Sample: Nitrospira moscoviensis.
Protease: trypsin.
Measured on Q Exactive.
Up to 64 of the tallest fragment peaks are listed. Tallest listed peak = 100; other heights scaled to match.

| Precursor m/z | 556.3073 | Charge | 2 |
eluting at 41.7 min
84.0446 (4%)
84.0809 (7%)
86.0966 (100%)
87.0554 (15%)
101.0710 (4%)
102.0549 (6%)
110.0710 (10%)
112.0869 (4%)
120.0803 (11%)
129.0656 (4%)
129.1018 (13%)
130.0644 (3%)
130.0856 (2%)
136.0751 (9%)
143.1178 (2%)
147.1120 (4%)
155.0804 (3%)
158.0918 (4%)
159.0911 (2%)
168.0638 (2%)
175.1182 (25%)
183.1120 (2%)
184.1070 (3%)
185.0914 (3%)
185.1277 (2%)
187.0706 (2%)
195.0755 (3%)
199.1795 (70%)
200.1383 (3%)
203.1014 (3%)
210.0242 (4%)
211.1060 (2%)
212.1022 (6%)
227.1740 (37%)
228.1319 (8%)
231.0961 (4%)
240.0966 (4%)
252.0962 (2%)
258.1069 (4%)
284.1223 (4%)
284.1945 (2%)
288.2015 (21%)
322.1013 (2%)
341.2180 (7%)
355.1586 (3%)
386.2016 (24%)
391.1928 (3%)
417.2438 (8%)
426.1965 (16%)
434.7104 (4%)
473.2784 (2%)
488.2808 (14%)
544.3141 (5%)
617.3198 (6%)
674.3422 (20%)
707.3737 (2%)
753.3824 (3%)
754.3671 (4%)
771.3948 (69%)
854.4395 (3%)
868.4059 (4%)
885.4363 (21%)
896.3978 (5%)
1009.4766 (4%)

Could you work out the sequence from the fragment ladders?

From precursor m/z 556.3073 and charge 2+, the neutral mass comes to 1110.600 Da.

Take water plus a proton (19.018) as the start and read the y series from the C-terminus:
y1 175.1182: +156.1004 = R
y2 288.2015: +113.0833 = L/I
y3 417.2438: +129.0423 = E
y4 488.2808: +71.0370 = A
y5 617.3198: +129.0390 = E
y6 674.3422: +57.0224 = G
y7 771.3948: +97.0526 = P
y8 885.4363: +114.0415 = N
Subtracting the last y ion from MH+: 226.17 = maybe L/I + L/I

b series | from N-terminus | start H+ (1.007):
b2 227.1740: +226.1667 = maybe L/I + L/I
b3 341.2180: +114.0440 = N

Together the steps give <gap 226.1667>NPGEAELR, with each open stretch written as its mass. L = Leu or Ile.

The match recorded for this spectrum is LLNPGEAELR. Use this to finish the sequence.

226.1667 = LL (calculated 226.168)
Total: 1110.603 Da calculated, 1110.600 Da from the precursor.

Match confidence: high, 99%
Assigned peaks: 84.04 -> immonium E-H2O | 86.10 -> immonium L/I | 87.06 -> immonium N | 102.05 -> immonium E | 112.09 -> immonium R-NH3 | 155.08 -> internal-PG | 158.09 -> y1-NH3 | 175.12 -> y1 | 184.11 -> internal-NP-CO | 187.07 -> internal-GE | 199.18 -> a2 | 200.14 -> internal-LN-CO | 212.10 -> internal-NP | 227.17 -> b2 | 228.13 -> internal-LN | 240.10 -> internal-GEA-H2O | 258.11 -> internal-GEA | 284.12 -> internal-PGE | 288.20 -> y2 | 341.22 -> b3 | 355.16 -> internal-PGEA | 386.20 -> y7 2+ | 417.24 -> y3 | 434.71 -> y8-NH3 2+ | 488.28 -> y4 | 617.32 -> y5 | 674.34 -> y6 | 753.38 -> y7-H2O | 754.37 -> y7-NH3 | 771.39 -> y7 | 868.41 -> y8-NH3 | 885.44 -> y8